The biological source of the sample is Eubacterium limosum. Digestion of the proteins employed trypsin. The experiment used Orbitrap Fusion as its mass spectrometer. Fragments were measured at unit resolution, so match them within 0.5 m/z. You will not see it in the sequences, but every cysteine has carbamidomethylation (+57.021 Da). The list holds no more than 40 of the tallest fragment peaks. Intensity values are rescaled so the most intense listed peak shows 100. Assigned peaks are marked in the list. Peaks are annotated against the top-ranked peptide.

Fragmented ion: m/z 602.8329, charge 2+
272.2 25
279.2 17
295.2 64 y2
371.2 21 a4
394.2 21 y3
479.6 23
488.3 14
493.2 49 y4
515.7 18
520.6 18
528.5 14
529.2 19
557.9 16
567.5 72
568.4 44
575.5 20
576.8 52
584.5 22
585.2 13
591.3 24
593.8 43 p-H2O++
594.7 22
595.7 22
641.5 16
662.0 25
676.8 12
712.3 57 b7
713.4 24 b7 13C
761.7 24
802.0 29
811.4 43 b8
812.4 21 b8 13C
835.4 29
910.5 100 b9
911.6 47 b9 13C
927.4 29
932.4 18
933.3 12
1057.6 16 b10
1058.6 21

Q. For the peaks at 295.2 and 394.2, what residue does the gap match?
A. Difference 99.0, in line with valine (V) (residue mass 99.1).

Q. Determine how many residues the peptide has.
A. Number of residues: 11.

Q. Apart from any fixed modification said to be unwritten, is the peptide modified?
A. No, there is none to report.

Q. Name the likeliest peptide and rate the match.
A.
1. VKNGEAIVVFE	99%